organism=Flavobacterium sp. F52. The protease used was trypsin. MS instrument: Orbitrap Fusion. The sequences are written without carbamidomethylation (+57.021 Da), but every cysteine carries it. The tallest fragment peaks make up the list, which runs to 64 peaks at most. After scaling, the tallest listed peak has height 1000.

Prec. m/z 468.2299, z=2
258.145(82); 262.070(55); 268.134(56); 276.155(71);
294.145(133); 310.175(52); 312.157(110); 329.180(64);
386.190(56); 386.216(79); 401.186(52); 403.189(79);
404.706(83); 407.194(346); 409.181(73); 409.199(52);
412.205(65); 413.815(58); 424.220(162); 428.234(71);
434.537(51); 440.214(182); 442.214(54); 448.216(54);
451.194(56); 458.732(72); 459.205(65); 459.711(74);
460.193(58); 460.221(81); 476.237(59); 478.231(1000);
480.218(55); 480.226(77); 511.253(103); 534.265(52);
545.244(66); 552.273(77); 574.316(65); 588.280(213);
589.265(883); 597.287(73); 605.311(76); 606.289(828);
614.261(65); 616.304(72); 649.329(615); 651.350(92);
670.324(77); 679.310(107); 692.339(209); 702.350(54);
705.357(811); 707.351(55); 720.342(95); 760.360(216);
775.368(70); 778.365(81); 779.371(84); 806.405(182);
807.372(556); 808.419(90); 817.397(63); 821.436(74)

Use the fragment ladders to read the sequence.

The precursor ion (m/z 468.2299, charge 2+) has a neutral mass of 934.445 Da.

y ladder, starting at 19.018 for water plus a proton, read from the C-terminus:
y2 276.155: +257.137 = a mass that would fit E + K, or R + T
y3 407.194: +131.039 = M
y4 478.231: +71.037 = A
y5 606.289: +128.058 = Q
y6 705.357: +99.068 = V
y7 806.405: +101.048 = T
Final y -> MH+: 129.05 = E

What the steps support is ETVQAM<gap 257.137>; they leave the rest open.

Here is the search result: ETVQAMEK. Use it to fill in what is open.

EK accounts for the 257.137 gap (calc. 257.138).
Whole peptide: calculated 934.443 Da, measured 934.445.

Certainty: 99%
What each peak is: 258.15 y2-H2O, 276.16 y2, 312.16 b3-H2O, 329.18 int TVQ, 407.19 y3, 440.21 b4-H2O, 459.71 prec-NH3++, 460.22 y4-H2O, 478.23 y4, 511.25 b5-H2O, 588.28 y5-H2O, 589.27 y5-NH3, 606.29 y5, 705.36 y6, 806.41 y7